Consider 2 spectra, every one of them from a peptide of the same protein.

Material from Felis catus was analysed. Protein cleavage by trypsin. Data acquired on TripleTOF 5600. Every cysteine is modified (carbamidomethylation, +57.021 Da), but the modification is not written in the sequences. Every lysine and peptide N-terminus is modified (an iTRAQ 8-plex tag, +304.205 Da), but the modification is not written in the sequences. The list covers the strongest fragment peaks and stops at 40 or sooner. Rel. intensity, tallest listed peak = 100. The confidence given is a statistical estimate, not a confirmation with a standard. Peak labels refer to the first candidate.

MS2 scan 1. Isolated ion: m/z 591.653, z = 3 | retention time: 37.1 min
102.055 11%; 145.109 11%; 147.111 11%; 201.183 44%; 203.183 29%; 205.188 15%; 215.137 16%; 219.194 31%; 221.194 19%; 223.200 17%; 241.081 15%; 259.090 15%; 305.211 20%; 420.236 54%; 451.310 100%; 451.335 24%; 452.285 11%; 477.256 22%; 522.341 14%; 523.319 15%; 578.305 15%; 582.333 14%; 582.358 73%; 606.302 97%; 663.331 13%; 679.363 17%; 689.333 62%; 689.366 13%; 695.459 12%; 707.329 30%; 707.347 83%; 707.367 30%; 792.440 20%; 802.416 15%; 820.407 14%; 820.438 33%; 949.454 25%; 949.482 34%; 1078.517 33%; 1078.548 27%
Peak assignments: [(102.055, "E immonium"), (215.137, "TL internal"), (241.081, "EE-H2O internal"), (259.090, "EE internal"), (305.211, "intact tag"), (420.236, "b1"), (451.310, "y1"), (477.256, "b2"), (578.305, "a3"), (582.358, "y2"), (606.302, "b3"), (689.333, "b4-H2O"), (707.347, "b4"), (792.440, "a5"), (802.416, "b5-H2O"), (820.438, "b5"), (949.482, "b6"), (1078.517, "b7")]
Top candidate: DGETLEELMK
Assignment confidence: 99%

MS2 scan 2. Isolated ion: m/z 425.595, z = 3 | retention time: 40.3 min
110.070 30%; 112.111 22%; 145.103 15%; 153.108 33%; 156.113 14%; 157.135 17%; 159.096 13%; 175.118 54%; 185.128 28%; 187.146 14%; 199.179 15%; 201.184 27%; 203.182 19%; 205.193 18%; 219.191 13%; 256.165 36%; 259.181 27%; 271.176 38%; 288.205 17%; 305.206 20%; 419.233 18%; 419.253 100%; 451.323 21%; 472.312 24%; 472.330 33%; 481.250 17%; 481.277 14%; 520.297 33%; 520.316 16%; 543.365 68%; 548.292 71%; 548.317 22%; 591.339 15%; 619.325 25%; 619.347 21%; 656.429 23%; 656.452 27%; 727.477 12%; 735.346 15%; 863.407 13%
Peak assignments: [(175.118, "y1"), (185.128, "AL internal"), (256.165, "ALA internal"), (271.176, "y2-NH3"), (288.205, "y2"), (419.253, "b1"), (472.330, "y4"), (520.297, "a2"), (543.365, "y5"), (548.292, "b2"), (591.339, "a3"), (619.325, "b3"), (656.452, "y6"), (727.477, "y7")]
Top candidate: NEALAALLR
Assignment confidence: 99%

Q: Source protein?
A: Plastin-3 (PLS3, A0ABI7VY50).

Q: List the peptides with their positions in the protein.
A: NEALAALLR (248-256), DGETLEELMK (257-266).

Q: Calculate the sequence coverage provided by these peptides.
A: Covered: 19 of 639 residues = 3%.